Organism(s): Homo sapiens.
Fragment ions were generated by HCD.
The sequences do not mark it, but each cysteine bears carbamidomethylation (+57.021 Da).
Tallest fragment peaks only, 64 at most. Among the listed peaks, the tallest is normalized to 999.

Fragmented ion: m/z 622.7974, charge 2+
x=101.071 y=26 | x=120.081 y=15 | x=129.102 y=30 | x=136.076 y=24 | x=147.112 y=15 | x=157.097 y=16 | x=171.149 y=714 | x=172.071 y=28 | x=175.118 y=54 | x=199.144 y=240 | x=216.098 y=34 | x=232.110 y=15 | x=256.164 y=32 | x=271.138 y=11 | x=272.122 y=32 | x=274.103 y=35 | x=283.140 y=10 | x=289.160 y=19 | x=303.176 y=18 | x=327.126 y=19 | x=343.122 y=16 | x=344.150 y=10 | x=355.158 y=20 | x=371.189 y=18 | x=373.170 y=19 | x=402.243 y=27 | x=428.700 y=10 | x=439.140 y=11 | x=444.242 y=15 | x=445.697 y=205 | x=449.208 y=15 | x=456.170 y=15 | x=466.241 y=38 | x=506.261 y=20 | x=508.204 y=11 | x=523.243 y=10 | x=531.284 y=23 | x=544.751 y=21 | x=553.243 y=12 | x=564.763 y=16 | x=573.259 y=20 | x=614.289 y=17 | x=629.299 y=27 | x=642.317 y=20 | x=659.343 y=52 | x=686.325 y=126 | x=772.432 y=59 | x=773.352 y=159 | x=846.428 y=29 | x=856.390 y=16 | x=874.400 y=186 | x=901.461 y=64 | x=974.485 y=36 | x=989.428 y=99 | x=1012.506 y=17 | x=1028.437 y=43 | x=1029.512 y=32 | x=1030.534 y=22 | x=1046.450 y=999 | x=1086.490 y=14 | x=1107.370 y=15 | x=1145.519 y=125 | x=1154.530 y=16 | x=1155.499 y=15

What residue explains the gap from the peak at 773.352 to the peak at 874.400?
Between the peaks lies a gap of 101.048, matching threonine (T), for which the residue mass is 101.048.

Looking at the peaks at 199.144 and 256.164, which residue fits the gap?
A difference of 57.020 is observed; it matches glycine (G), residue mass 57.021.

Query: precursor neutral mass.
M = (m/z − 1.00728) × 2 = 1243.580 Da.

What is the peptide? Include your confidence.
1. VVGDTSGYYQR [0.99]

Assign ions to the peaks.
1046.450 (y9+) | 171.149 (a2+) | 199.144 (b2+) | 874.400 (y7+) | 773.352 (y6+) | 686.325 (y5+) | 1145.519 (y10+) | 989.428 (y8+) | 175.118 (y1+) | 1028.437 (y9-H2O+) | 466.241 (y3+) | 274.103 (int(GDT)) | 272.122 (int(VGD)) | 256.164 (b3+) | 129.102 (int(VG-CO)) | 629.299 (y4+) | 101.071 (Imm-Q) | 136.076 (Imm-Y) | 573.259 (y10++) | 373.170 (int(VGDT)) | 303.176 (y2+) | 371.189 (b4+) | 614.289 (p-NH3++) | 157.097 (int(VG)) | 856.390 (y7-H2O+) | 449.208 (y3-NH3+) | 428.700 (y7-H2O++)

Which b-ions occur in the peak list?
b2, b3 and b4.

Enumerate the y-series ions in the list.
y1, y2, y3, y4, y5, y6, y7, y8, y9 and y10.

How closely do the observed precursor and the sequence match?
The deviation from the calculated m/z of 622.7989 is -2.5 ppm.